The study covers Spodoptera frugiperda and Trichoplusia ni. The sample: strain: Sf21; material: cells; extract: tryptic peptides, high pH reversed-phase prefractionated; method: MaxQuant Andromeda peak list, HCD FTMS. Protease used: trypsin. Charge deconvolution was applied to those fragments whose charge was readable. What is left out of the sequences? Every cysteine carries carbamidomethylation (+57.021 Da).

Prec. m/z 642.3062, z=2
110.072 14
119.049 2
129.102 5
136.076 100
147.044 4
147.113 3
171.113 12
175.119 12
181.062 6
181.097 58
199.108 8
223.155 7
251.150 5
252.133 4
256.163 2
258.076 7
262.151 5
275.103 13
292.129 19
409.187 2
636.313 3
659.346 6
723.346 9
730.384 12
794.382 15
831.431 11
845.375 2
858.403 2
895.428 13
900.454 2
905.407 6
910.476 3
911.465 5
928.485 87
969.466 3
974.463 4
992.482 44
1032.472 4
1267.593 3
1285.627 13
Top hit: YQPTASNLM(+15.99)SR
Certainty: confident
Mods: oxidation on M9; Error: +0.2 ppm; Explained intensity: 81%; Bond coverage: 8 of 10; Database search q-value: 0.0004; Order not shown by the fragments: Y1-Q2, N7-L8
Explained peaks:
110.072 14 unknown
119.049 2 unknown
129.102 5 unknown
136.076 100 imm(Y)
147.044 4 unknown
147.113 3 unknown
171.113 12 internal PT-28
175.119 12 y1
181.062 6 unknown
181.097 58 internal PT-18
199.108 8 internal PT
223.155 7 unknown
251.150 5 unknown
252.133 4 unknown
256.163 2 unknown
258.076 7 unknown
262.151 5 y2
275.103 13 b2-17
292.129 19 b2
409.187 2 y3
636.313 3 y5
659.346 6 y6-64
723.346 9 y6
730.384 12 y7-64
794.382 15 y7
831.431 11 y8-64
845.375 2 unknown
858.403 2 b8-17
895.428 13 y8
900.454 2 unknown
905.407 6 unknown
910.476 3 unknown
911.465 5 unknown
928.485 87 y9-64
969.466 3 unknown
974.463 4 y9-18
992.482 44 y9
1032.472 4 unknown
1267.593 3 unknown
1285.627 13 unknown